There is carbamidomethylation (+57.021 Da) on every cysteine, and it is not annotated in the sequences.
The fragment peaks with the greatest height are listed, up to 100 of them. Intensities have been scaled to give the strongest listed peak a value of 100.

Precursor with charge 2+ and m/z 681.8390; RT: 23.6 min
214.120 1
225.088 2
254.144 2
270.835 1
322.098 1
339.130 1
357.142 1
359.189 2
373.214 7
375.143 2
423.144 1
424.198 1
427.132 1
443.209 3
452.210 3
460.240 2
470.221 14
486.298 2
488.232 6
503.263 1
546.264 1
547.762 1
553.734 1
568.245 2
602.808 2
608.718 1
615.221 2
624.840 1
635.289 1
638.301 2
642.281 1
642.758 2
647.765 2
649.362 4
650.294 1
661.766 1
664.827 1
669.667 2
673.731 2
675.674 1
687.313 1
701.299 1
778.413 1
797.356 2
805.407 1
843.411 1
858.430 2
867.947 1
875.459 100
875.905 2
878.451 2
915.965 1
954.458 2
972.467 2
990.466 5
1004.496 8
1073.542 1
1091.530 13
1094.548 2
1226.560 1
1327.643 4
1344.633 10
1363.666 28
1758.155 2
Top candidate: ASLSEPEYIPTR
Confidence: 0.99
Elemental formula: C60H95N15O21; Precursor mass error: -14.1 ppm; Bonds covered: 8 of 11; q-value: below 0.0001; Source protein: Protein arginine methyltransferase NDUFAF7 (PDIGIT_LOCUS1780, A0A9W4XEG7); Taxon: Periconia digitata; Order taken from the database: A1-S2, P10-R12
Interpreted peaks:
| m/z | ion |
|---|---|
| 875.46 | y7 |
| 470.22 | b5-H2O |
| 1091.53 | y9 |
| 1004.50 | y8 |
| 373.21 | y3 |
| 488.23 | b5 |
| 990.47 | b9 |
| 649.36 | y5 |
| 858.43 | y7-NH3 |
| 602.81 | y10^2 |
| 359.19 | b4 |
| 486.30 | y4 |
| 254.14 | b3-H2O |
| 972.47 | b9-H2O |
| 546.26 | y9^2 |
| 778.41 | y6 |

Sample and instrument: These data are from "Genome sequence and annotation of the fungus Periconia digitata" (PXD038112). Sample source (organism): Periconia digitata. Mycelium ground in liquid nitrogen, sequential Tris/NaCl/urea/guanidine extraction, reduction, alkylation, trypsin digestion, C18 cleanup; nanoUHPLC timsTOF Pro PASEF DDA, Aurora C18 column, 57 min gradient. Conditions of this sample: strain: Y3 (CNCM I-4278); material: mycelium. Proteolytic enzyme: trypsin. Analysis was carried out on timsTOF Pro.